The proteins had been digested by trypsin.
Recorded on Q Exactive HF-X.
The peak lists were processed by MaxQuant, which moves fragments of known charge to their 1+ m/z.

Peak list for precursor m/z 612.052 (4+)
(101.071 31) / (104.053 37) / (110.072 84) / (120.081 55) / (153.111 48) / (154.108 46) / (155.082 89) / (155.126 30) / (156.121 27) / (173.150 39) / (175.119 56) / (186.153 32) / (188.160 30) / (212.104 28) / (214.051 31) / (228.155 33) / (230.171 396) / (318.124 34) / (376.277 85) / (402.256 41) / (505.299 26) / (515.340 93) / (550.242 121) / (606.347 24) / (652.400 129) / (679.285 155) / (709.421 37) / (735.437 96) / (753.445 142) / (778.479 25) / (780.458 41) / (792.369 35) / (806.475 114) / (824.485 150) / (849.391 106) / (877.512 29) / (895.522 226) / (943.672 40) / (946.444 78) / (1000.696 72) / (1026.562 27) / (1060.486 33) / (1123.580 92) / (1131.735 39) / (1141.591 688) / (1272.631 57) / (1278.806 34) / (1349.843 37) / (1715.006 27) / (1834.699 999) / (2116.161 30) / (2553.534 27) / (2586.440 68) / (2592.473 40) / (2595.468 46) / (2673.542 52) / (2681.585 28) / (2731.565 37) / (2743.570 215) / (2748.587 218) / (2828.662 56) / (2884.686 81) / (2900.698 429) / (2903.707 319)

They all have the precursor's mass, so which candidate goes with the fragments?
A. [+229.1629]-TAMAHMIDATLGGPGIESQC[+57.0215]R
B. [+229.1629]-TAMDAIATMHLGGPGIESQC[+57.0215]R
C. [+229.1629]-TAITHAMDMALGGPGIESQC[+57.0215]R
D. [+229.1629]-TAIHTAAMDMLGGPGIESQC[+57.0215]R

(D)

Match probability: 0.99
Peak annotations:
101.071: imm(Q)
104.053: imm(M)
110.072: imm(H)
175.119: y1
212.104: int(GGP)
230.171: cleaved tag
318.124: y2-NH3
402.256: b2
515.340: b3
550.242: y4
652.400: b4
679.285: y5
735.437: b5-H2O
753.445: b5
792.369: y6
806.475: b6-H2O
824.485: b6
849.391: y7
877.512: b7-H2O
895.522: b7
946.444: y8
1026.562: b8
1060.486: y10
1123.580: b9-H2O
1141.591: b9
1272.631: b10